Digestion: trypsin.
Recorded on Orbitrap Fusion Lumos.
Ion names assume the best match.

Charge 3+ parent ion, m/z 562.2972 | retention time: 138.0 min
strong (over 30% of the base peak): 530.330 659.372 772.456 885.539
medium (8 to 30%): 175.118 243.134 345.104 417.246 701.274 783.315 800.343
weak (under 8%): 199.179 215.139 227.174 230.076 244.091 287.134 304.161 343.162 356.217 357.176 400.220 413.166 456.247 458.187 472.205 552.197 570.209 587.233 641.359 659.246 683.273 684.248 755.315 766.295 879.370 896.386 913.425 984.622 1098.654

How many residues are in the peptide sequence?
The peptide has 14 residues.

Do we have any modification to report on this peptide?
No.

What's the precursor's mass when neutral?
1683.870 Da, which is the difference m/z − 1.00728 multiplied by 3.

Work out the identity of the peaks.
175.118 y1 | 304.161 y2 | 417.246 y3 | 530.330 y4 | 659.372 y5 | 772.456 y6 | 885.539 y7 | 1098.654 y9 | 230.076 b2 | 345.104 b3 | 458.187 b4 | 587.233 b5 | 701.274 b6 | 800.343 b7 | 913.425 b8 | 287.134 y2-NH3 | 400.220 y3-NH3 | 641.359 y5-H2O | 570.209 b5-NH3 | 684.248 b6-NH3 | 783.315 b7-NH3 | 199.179 internal LL-CO | 215.139 internal LE-CO | 227.174 internal LL | 243.134 internal LE | 244.091 internal EN | 343.162 internal NDL | 356.217 internal LLE | 357.176 internal LEN | 456.247 internal LENV | 472.205 internal NDLE

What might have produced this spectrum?
DNDLENVLLEIIER [99%]

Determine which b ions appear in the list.
b2, b3, b4, b5, b6, b7 and b8.

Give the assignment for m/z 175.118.
m/z 175.118 is due to y1, that is, the last residue (R), charge 1+.

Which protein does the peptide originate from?
ATP-binding cassette domain-containing protein (D7S40_04435, A0A641A7R4), residues 214 to 227 (not unique: other genes encoding it, 5).

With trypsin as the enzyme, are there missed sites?
It has none.